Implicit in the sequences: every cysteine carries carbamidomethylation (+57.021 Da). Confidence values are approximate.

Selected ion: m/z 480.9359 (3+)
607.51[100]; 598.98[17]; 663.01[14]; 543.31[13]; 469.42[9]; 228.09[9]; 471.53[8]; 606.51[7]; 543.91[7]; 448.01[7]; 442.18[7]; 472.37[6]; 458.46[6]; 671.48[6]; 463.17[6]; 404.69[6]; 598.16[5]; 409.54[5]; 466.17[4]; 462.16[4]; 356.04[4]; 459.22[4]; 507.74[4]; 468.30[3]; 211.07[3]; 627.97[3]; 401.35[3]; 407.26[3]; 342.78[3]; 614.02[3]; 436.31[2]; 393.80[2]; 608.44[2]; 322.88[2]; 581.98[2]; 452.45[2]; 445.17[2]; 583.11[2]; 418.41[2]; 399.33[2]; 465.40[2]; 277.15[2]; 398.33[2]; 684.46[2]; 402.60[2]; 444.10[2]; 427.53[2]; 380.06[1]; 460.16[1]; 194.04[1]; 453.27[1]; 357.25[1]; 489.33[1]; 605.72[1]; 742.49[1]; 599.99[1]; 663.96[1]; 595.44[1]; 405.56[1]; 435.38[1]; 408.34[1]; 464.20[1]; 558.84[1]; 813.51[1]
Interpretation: VQQAVEAAIKNNR (prob. 0.99)
Mods: none
Formula: C60H105N21O20
Error: +1.0 ppm
Intensity explained: 44%
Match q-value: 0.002
Taxon: Staphylococcus aureus
Precursor neutral mass: 1439.786 Da
Order not fixed by the main ion series: A7-R13
Assignments: {"607.51": "y11^2", "543.31": "y10^2", "228.09": "b2", "458.46": "y8^2", "671.48": "y12^2", "356.04": "b3", "507.74": "y9^2", "211.07": "b2-NH3", "393.80": "y7^2"}

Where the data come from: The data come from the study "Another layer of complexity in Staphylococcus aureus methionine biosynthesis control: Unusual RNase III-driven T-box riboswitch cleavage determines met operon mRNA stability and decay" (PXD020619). The sample was prepared from Staphylococcus aureus subsp. aureus str. Newman. The protein sample was treated with trypsin for digestion. Precursors were fragmented using CID. Fragments were measured at unit resolution, so match them within 0.5 m/z.